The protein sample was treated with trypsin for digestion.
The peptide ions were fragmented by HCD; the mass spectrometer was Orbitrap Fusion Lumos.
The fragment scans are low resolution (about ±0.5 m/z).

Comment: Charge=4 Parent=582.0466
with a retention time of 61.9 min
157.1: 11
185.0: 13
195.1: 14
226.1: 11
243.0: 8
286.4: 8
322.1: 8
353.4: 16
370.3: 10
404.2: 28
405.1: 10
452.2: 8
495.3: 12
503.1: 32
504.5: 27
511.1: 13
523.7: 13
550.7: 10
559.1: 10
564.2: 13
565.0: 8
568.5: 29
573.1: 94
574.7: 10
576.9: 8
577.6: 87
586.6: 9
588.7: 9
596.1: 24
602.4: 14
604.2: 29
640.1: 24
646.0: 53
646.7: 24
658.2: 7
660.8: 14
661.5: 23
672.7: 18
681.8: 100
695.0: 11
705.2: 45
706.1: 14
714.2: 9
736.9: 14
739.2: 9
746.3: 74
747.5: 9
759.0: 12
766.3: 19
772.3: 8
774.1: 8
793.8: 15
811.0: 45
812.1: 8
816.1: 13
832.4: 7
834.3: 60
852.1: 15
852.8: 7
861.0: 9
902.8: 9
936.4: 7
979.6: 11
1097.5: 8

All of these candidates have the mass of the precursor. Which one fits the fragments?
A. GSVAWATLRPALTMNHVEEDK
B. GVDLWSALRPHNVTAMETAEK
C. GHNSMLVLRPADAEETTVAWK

C

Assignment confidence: high
Fragment matches: 681.8 -> b13^2, 577.6 -> p-18^4, 746.3 -> b14^2, 834.3 -> y7, 646.0 -> b12^2, 811.0 -> b15^2, 705.2 -> y6, 503.1 -> y4, 604.2 -> y5, 404.2 -> y3, 640.1 -> b6, 793.8 -> y14^2, 706.1 -> y6 M+1, 195.1 -> b2, 370.3 -> b7^2, 405.1 -> y3 M+1, 739.2 -> b7, 902.8 -> b17-18^2, 588.7 -> b11^2